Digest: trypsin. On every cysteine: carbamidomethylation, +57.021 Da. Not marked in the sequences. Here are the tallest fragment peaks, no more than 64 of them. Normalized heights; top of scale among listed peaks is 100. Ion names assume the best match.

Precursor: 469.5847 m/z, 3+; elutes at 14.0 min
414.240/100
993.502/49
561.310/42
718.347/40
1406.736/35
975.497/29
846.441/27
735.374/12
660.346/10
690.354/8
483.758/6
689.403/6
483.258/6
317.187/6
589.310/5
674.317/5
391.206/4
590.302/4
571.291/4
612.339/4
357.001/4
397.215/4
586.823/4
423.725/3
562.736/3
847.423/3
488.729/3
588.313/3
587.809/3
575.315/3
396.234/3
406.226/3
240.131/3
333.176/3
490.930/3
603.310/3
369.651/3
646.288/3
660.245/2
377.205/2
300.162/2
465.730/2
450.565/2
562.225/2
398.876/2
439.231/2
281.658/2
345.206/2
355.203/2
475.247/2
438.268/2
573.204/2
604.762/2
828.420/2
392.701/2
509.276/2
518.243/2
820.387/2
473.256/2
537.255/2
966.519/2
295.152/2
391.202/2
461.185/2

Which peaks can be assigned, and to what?
  317.187 y(3)
  414.240 y(4)
  561.310 y(5)
  689.403 y(6)
  345.206 y(6)²⁺
  586.823 y(10)²⁺
  391.206 b(3)
  589.310 b(5)
  295.152 b(5)²⁺
  718.347 b(6)
  846.441 b(7)
  423.725 b(7)²⁺
  993.502 b(8)
  300.162 y(3)-NH3
  396.234 y(4)-H2O
  397.215 y(4)-NH3
  571.291 b(5)-H2O
  828.420 b(7)-H2O
  975.497 b(8)-H2O
  690.354 a(6)
  1406.736 prec
  240.131 int. PAA
  603.310 int. PTEKF

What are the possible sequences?
- SFRPTEKFPAAR (prob. 99%)

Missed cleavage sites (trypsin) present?
1 altogether: after K7.

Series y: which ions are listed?
y3, y4, y5, y6 and y10.

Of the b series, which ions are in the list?
b3, b5, b6, b7 and b8.